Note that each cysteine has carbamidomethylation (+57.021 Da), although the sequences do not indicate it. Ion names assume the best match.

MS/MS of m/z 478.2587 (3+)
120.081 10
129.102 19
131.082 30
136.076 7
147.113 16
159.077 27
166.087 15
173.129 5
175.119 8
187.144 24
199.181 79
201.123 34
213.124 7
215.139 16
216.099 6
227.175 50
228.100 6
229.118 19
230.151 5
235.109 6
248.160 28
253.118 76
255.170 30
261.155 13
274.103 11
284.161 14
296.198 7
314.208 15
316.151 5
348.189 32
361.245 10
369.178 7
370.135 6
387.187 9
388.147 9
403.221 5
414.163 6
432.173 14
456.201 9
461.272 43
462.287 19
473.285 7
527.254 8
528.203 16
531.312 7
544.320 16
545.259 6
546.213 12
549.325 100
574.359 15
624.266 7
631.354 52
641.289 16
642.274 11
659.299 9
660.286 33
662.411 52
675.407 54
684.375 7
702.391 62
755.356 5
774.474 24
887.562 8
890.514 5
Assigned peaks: 129.102: y(1)-H2O, 131.082: y(2) 2+, 147.113: y(1), 159.077: b(2), 166.087: y(3)-NH3 2+, 261.155: y(2), 274.103: b(3), 296.198: int. IVT-H2O, 314.208: int. IVT, 348.189: y(3), 388.147: int. DGSQ, 461.272: y(4), 528.203: b(6)-H2O, 546.213: b(6), 574.359: y(5), 641.289: b(7)-H2O, 642.274: b(7)-NH3, 659.299: b(7), 675.407: y(6), 774.474: y(7), 887.562: y(8)
Call: GTDGSQIVTILSNK (almost certain, 99%)
Mods: none
Chemical formula: C60H105N17O23
Calculated mass: 1431.7569 Da
Bonds covered: 10 of 13
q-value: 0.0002
Order not shown by the fragments: G1-T2, G4-Q6
Another precursor seems to contribute: VESASADLISTITK [z=3] - 229.118: b(2), 248.160: y(2), 316.151: b(3), 361.245: y(3), 387.187: b(4), 545.259: b(6), 549.325: y(5), 660.286: b(7), 662.411: y(6)

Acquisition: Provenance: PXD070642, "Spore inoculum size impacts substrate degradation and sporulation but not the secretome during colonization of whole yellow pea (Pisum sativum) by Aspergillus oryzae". Species in the dataset: Lathyrus oleraceus and Aspergillus oryzae RIB40. Sample details: material: aqueous extract of colonized pea; time: 7 days; medium: whole yellow pea (solid-state fermentation). Digestion of the proteins employed trypsin. Instrument = Orbitrap Exploris 480.